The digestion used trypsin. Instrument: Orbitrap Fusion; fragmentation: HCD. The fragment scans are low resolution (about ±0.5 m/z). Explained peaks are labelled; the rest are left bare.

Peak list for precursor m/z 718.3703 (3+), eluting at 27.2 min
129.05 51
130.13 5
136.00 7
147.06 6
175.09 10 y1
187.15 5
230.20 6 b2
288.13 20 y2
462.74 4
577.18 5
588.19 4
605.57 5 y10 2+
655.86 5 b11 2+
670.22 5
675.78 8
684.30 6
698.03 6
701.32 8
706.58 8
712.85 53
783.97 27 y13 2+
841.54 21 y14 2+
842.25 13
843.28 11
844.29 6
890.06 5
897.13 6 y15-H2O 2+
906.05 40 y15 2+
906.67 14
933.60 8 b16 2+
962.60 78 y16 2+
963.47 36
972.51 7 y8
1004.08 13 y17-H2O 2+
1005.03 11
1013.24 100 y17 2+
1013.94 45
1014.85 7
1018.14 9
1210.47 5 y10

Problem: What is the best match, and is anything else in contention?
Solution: KTLEDEARTHEGQIQEIR
Certainty: near certain, 99%

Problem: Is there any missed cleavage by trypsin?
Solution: The peptide has 2, after K1 and R8.